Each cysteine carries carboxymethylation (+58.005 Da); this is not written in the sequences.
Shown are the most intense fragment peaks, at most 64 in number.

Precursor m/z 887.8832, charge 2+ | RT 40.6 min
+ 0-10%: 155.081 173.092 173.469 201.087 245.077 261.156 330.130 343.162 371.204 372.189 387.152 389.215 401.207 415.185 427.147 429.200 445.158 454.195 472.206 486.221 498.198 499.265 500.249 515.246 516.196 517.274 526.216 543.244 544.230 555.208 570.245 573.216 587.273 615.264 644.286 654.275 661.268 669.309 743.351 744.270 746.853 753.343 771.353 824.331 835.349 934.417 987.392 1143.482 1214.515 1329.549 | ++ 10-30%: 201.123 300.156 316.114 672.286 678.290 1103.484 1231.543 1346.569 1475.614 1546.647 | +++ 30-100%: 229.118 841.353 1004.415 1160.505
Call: VEAEDAGVYYCQQNK (99%)
Precursor mass error: +0.2 ppm; Explained intensity: 90%; Neutral mass: 1773.752 Da
Fragment matches:
internal-EA-CO	173.092
internal-EA	201.087
a2	201.123
b2	229.118
internal-ED	245.077
y2	261.156
b3	300.156
internal-AED	316.114
internal-EAE	330.130
internal-DAGV	343.162
y3-H2O	371.204
y3-NH3	372.189
internal-AEDA	387.152
y3	389.215
a4	401.207
b4	429.200
internal-EAED	445.158
y4-H2O	499.265
y4-NH3	500.249
y4	517.274
b5-H2O	526.216
b5	544.230
b6	615.264
a7	644.286
b7-H2O	654.275
y5-NH3	661.268
b7	672.286
y5	678.290
b8-H2O	753.343
b8	771.353
y6-NH3	824.331
y6	841.353
b9	934.417
y7-NH3	987.392
y7	1004.415
y8	1103.484
y9-NH3	1143.482
y9	1160.505
y10-NH3	1214.515
y10	1231.543
y11-NH3	1329.549
y11	1346.569
y12	1475.614
y13	1546.647

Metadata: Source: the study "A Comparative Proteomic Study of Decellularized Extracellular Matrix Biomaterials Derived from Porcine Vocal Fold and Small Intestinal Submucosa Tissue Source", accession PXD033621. The sample comes from Sus scrofa. The sample: material: vocal fold; treatment: native (not decellularized). Digestion of the proteins employed trypsin. For these measurements the instrument was Orbitrap Fusion.